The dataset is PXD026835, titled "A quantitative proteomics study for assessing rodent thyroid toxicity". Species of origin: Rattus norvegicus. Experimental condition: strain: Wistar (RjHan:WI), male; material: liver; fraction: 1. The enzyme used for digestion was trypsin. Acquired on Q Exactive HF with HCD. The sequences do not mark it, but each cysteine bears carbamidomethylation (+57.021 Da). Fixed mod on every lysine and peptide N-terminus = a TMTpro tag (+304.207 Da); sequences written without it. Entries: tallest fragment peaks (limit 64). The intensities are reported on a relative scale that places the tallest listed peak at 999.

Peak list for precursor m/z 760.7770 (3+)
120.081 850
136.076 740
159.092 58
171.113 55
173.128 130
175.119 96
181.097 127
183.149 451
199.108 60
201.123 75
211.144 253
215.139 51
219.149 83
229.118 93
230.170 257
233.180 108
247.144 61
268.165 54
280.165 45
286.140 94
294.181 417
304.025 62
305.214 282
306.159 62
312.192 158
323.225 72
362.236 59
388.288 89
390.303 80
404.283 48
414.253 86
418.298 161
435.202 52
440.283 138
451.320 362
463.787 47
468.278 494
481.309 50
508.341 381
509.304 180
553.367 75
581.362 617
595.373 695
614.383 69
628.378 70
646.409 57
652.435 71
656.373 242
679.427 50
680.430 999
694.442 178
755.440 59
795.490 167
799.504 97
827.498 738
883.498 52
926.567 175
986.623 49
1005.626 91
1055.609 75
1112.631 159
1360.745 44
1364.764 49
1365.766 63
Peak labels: 451.32: y1, 508.34: y2, 595.37: y3, 694.44: y4, 795.49: y5, 1005.63: y7, 468.28: b1, 581.36: b2, 680.43: b3, 827.50: b4, 926.57: b5, 1055.61: b6, 1112.63: b7, 440.28: a1, 553.37: a2, 652.44: a3, 799.50: a4, 173.13: internal-TV-CO, 183.15: internal-PL-CO, 201.12: internal-TV, 211.14: internal-PL, 215.14: internal-LT, 219.15: internal-VF-CO, 229.12: internal-VE, 247.14: internal-VF, 286.14: internal-VEG, 294.18: internal-PLT-H2O, 312.19: internal-PLT, 120.08: immonium F, 136.08: immonium Y, 305.21: intact tag
Peptide: YIVFVEGYPLTVSGK (0.99)
Chemical formula: C97[13C]14H172N18[15N]4O28
Calculated mass: 2279.3063 Da
Error: +1.3 ppm
Cleavages seen: 13 of 14
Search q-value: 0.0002
Observed mass: 2279.309 Da
Stretches of unproven order: P9-L10
Likely co-fragmented peptide: GFFVQPTVFSNVTDEMR (3+), giving 175.12: y1, 306.16: y2, 435.20: y3, 509.30: b2, 656.37: b3, 755.44: b4, 883.50: b5